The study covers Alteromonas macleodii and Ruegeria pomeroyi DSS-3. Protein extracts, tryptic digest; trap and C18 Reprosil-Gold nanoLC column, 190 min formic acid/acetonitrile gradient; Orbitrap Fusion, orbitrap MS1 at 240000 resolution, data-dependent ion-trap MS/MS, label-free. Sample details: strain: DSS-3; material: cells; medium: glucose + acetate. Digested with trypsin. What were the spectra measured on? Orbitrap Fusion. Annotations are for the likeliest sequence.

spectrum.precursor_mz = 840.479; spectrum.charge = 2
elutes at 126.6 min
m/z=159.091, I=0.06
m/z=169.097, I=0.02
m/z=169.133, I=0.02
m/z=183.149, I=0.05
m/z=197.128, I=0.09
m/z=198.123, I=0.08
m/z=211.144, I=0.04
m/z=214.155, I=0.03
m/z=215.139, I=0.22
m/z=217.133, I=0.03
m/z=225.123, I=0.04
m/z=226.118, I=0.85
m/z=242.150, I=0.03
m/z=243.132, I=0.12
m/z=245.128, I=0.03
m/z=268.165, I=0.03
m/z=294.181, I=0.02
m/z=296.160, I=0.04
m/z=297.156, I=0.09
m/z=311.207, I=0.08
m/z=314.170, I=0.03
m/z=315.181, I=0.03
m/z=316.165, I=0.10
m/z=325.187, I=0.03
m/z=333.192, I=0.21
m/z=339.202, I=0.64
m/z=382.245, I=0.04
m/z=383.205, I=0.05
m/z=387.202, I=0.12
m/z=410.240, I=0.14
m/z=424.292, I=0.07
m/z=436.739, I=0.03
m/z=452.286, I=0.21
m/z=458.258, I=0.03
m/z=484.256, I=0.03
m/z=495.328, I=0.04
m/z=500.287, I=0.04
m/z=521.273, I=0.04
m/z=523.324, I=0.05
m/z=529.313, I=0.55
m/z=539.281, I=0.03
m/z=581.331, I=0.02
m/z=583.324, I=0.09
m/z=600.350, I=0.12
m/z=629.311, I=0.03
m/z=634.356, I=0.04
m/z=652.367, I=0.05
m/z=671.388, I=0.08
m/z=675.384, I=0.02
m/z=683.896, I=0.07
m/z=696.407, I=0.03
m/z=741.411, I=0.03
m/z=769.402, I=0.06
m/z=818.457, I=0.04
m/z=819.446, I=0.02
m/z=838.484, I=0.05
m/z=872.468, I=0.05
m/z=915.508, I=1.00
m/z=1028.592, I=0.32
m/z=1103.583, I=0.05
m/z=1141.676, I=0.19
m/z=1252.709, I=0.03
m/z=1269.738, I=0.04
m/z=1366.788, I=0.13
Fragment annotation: {"333.19": "y2", "529.31": "y4", "600.35": "y5", "671.39": "y6", "818.46": "y7", "915.51": "y8", "458.26": "y8++", "1028.59": "y9", "1141.68": "y10", "1269.74": "y11", "1366.79": "y12", "683.90": "y12++", "243.13": "b2", "314.17": "b3", "539.28": "b5", "652.37": "b6", "315.18": "y2-H2O", "316.17": "y2-NH3", "583.32": "y5-NH3", "1252.71": "y11-NH3", "675.38": "y12-NH3++", "225.12": "b2-H2O", "296.16": "b3-H2O", "521.27": "b5-H2O", "634.36": "b6-H2O", "215.14": "a2", "169.10": "internal-AP", "169.13": "internal-PV-CO", "183.15": "internal-LP-CO", "197.13": "internal-PV", "198.12": "internal-PQ-CO", "211.14": "internal-LP", "214.16": "internal-QI-CO", "217.13": "internal-PF-CO", "226.12": "internal-PQ", "242.15": "internal-QI", "245.13": "internal-PF", "268.17": "internal-APV", "297.16": "internal-APQ", "339.20": "internal-PQI", "383.21": "internal-PVW", "387.20": "internal-PFAA", "410.24": "internal-IAPQ", "452.29": "internal-PQIL", "484.26": "internal-PFAAP", "696.41": "internal-PQILPF", "159.09": "imm(W)"}
Hits: {"EIAPQILPFAAPVWK": "99%"}
Formula: C83H126N18O19
Matched intensity: 90%
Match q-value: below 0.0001
Protein match: Adenylosuccinate synthetase (purA, Q5LTU4)
Location: 192-206
Measured neutral mass: 1678.943 Da
Order taken from the database: E1-I2, P12-V13, W14-K15